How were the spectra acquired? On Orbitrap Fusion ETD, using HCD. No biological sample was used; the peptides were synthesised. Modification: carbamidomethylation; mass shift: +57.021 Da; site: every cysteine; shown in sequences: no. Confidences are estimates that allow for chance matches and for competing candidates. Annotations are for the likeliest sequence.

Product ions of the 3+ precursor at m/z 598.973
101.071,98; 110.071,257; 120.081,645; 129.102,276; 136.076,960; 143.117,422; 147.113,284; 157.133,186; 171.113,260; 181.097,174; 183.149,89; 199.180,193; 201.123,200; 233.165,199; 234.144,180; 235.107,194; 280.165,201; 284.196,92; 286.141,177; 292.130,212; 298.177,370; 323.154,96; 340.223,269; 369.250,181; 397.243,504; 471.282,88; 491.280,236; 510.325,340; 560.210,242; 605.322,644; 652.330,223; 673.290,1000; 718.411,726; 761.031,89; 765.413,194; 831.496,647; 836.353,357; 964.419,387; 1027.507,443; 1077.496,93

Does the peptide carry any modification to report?
None.

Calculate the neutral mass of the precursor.
By the relation M = (m/z − 1.00728) × 3, M is 1793.897 Da.

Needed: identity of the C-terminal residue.
Lysine (K)

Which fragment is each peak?
y1 +K = 147.11, y2 +S = 234.14, y5 +SGL = 491.28, y6 +N = 605.32, y7 +L = 718.41, y8 +L = 831.50, b5 = 560.21, b6 +I = 673.29, b7 +Y = 836.35, b8 +Q = 964.42, b9 +L = 1077.50, y1-H2O = 129.10, internal GL-CO = 143.12, internal GL = 171.11, internal LS = 201.12, internal YQ = 292.13, immonium Q = 101.07, immonium H = 110.07, immonium Y = 136.08

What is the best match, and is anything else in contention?
DGHSYIYQLLNSGLSK
Confidence: 99%